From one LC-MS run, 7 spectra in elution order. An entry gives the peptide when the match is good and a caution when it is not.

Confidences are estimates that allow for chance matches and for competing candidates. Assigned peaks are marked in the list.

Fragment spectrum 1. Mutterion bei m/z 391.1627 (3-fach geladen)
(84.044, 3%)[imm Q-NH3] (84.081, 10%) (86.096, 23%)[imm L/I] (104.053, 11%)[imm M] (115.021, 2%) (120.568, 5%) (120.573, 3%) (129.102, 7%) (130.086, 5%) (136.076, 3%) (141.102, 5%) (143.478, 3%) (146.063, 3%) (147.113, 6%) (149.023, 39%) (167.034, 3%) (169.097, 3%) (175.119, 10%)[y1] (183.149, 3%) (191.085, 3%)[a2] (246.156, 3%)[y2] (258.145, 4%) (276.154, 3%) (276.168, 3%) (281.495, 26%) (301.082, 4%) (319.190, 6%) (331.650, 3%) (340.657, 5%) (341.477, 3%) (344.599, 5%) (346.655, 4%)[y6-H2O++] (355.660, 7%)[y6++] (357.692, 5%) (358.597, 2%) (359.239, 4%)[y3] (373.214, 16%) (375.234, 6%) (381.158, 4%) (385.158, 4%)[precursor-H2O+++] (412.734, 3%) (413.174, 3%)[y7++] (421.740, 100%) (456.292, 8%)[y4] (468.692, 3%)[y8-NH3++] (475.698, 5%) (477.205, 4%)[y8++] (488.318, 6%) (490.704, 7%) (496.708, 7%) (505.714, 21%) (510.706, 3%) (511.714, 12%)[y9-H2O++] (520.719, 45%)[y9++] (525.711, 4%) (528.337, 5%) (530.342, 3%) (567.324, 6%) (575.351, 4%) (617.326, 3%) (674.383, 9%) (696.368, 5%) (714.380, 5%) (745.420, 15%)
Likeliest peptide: MSQDESPLAR plus a calcium ion in place of two protons (+37.947 Da), site not determined
Certainty: good
Taxon: Caenorhabditis elegans

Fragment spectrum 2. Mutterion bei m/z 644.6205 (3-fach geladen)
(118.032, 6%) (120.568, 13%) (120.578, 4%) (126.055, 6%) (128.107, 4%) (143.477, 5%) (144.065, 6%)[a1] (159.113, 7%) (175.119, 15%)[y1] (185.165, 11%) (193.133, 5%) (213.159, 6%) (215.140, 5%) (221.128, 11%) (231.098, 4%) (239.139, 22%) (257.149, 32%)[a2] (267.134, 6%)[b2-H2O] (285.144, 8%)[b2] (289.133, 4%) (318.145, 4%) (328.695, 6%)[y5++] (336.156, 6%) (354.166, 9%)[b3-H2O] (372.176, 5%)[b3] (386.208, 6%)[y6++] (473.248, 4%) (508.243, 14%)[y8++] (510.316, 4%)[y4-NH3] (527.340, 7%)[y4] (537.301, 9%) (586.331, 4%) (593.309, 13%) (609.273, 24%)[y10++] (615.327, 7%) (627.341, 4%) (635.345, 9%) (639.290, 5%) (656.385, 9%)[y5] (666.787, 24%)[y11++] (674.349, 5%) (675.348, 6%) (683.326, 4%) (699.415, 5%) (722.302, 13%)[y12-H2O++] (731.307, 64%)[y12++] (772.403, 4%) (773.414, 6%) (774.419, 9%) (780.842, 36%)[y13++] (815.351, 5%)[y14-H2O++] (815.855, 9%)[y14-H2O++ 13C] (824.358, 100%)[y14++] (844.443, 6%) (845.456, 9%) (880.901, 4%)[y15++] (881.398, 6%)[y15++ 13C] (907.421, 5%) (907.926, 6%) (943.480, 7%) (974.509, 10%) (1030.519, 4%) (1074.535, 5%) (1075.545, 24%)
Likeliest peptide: (ac)-ELSVEDSDEDDEPVRR
Certainty: good
PTMs: acetylation on the N-terminus | Taxon: Caenorhabditis elegans

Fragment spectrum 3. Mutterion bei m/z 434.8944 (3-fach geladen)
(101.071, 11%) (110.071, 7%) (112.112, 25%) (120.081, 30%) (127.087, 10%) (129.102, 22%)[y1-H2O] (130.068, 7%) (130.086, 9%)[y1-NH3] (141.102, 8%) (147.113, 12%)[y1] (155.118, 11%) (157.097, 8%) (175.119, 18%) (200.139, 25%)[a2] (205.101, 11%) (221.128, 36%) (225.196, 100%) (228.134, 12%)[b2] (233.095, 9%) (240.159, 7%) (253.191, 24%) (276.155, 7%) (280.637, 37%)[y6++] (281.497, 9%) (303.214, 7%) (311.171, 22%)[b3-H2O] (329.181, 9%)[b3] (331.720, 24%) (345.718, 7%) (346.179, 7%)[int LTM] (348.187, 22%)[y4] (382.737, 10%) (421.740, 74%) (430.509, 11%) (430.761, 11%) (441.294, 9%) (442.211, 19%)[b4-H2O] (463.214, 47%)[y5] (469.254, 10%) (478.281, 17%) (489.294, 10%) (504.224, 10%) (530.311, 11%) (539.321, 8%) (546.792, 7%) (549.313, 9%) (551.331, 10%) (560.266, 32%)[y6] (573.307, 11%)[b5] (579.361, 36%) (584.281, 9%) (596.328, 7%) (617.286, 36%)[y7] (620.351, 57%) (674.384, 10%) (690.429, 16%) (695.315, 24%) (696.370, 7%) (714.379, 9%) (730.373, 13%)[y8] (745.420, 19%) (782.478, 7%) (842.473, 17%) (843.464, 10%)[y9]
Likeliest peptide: NLTMILGPN(deam)GSGK
Certainty: firm
PTMs: deamidation on N9 | Taxon: Caenorhabditis elegans

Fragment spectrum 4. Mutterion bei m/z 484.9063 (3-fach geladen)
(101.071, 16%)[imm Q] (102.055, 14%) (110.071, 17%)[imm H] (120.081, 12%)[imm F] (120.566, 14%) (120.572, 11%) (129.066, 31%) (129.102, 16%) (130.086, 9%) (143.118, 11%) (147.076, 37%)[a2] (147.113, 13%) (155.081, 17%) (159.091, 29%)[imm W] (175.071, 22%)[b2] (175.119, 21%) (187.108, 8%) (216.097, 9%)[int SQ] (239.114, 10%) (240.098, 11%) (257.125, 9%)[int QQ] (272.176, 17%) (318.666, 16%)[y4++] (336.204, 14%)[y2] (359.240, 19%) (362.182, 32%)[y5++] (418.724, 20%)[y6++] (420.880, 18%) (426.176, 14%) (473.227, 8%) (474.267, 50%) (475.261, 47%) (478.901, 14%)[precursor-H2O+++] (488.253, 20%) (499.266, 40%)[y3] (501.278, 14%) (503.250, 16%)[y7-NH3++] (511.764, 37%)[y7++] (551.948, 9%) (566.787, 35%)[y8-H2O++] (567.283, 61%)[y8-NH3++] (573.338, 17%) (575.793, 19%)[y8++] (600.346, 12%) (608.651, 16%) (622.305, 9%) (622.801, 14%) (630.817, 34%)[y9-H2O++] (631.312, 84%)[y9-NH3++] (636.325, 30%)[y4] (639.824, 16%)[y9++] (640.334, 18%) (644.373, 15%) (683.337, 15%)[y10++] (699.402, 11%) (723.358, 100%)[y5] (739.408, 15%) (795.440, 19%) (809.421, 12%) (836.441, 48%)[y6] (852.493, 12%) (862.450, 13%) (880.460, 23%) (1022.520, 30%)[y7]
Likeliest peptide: SSQQWISHYFR(me)
Certainty: tentative

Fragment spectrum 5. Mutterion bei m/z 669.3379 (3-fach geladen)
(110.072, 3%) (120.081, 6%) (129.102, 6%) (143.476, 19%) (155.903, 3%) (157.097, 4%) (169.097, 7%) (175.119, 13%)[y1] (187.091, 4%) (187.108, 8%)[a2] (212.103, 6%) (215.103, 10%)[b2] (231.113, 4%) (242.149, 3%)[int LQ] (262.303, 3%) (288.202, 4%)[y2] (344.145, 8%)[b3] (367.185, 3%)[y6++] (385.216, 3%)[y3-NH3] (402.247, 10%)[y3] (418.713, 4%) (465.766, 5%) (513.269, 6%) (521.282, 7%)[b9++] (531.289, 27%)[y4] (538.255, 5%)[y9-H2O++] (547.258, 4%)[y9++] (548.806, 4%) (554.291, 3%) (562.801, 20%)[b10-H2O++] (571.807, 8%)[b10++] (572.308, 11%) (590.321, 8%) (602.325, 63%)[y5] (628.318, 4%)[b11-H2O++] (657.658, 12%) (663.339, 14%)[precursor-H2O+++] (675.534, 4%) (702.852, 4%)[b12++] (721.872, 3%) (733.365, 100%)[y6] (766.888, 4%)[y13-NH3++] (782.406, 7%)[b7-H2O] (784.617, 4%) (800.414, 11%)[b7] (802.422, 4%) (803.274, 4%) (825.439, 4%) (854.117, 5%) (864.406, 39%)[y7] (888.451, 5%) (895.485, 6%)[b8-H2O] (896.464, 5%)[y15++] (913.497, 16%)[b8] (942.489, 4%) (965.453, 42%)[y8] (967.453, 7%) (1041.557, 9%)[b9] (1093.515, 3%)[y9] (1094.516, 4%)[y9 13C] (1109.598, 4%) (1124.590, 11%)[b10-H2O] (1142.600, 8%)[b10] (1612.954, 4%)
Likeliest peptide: VDELK(cam)GTLQTMMAENIR
Certainty: fair

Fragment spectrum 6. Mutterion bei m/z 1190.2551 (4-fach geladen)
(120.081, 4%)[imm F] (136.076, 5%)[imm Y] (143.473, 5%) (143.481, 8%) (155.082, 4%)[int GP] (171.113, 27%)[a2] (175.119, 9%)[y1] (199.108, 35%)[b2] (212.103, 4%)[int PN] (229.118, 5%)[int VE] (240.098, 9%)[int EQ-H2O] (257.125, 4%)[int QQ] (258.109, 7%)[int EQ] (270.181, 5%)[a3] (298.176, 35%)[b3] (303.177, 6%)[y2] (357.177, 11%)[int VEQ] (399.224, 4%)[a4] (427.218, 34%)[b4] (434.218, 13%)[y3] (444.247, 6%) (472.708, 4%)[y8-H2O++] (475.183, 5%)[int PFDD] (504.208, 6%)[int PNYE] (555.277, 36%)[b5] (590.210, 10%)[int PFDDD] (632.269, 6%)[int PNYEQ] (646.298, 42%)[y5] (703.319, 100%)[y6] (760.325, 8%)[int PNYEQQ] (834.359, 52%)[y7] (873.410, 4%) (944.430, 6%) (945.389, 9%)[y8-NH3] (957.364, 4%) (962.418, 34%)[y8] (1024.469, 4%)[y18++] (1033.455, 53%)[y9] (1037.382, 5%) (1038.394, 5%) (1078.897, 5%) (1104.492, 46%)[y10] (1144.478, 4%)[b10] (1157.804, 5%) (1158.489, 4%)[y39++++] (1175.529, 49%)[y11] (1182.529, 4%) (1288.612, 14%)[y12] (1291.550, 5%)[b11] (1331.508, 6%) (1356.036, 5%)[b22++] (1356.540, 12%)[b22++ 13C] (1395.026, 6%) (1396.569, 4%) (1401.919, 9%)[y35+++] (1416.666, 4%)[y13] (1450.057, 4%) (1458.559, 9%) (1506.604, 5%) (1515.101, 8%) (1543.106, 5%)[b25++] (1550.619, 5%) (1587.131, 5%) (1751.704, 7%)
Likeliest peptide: (+26)-TAVEQPFDDDFANDYYDEDRYDPNYEQQLAAAQMGPDMQR
Certainty: fair

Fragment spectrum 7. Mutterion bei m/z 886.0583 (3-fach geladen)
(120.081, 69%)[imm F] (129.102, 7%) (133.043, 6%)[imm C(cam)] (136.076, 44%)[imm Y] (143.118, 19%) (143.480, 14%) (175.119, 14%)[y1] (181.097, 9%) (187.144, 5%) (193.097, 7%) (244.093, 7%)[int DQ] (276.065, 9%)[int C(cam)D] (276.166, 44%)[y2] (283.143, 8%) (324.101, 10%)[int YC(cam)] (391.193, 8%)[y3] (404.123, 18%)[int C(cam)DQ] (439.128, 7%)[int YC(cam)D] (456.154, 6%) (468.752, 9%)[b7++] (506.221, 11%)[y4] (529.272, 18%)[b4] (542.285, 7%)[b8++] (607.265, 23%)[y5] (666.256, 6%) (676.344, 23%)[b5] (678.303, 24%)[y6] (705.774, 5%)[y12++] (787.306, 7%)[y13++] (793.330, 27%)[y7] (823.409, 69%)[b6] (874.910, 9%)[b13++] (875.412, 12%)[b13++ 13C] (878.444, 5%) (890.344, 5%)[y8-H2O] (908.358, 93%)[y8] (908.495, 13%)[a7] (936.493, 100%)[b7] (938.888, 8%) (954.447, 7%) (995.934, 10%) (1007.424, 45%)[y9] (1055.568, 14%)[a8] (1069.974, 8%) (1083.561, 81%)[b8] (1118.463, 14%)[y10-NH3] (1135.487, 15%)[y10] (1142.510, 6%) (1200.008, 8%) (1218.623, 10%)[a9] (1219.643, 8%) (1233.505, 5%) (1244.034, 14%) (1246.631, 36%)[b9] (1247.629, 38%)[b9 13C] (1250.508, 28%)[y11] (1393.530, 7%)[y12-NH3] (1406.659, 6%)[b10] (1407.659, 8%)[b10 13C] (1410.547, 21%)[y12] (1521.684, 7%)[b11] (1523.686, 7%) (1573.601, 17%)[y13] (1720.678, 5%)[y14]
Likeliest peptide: (cam)-RISDFFLFYC(cam)DQVDDATDDTR
Certainty: speculative
Alternatives: RISD(cam)FFLFYC(cam)DQVDDATDDTR [speculative]
The site of the modification is ambiguous.

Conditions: The origin of the sample is Caenorhabditis elegans. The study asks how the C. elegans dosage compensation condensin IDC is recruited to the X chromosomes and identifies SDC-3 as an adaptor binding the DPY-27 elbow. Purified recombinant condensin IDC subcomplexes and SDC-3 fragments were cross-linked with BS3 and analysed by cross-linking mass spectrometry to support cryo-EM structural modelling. Experimental condition: treatment: BS3 cross-linking; dose: 0.5 mM BS3; extract: in-gel trypsin digest of cross-linked bands. Peptides were produced with trypsin as the protease. Source instrument: Orbitrap Ascend.